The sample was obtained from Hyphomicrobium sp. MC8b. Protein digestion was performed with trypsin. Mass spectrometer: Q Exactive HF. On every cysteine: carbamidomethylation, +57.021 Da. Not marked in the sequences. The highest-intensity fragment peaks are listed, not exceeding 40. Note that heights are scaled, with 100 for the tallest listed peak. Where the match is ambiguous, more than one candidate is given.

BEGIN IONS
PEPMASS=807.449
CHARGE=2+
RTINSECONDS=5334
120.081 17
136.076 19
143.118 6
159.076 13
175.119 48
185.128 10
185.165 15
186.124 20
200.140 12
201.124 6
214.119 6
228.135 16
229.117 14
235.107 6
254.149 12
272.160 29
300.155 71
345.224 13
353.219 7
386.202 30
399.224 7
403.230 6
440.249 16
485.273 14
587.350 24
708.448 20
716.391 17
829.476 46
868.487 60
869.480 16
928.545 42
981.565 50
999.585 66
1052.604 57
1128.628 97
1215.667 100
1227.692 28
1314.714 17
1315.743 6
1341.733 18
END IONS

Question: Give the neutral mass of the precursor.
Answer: 1612.883 Da. Working: subtract the proton mass 1.00728 from the m/z, then multiply by 2.

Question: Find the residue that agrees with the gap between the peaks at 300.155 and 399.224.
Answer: The gap comes to 99.069. The residue that fits is valine (V), residue mass 99.068.

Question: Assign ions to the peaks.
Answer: 1215.667 (y10), 300.155 (b3), 868.487 (y7), 1052.604 (y9), 981.565 (y8), 175.119 (y1), 272.160 (a3), 708.448 (y6), 136.076 (imm(Y)), 229.117 (internal DL), 345.224 (y3), 159.076 (a2), 185.128 (internal AI), 399.224 (b4), 201.124 (internal DL-CO), 235.107 (internal YA)

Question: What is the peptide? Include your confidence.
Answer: ADLVYAICHLLGLR, probability 0.98
Looks chimeric with: TGLNVEAVLEAIVER, 2+, precursor 806.95. Ions: 386.202 (b4), 403.230 (y3), 485.273 (b5), 587.350 (y5), 716.391 (y6), 829.476 (y7), 928.545 (y8), 999.585 (y9), 1128.628 (y10), 1227.692 (y11), 1341.733 (y12)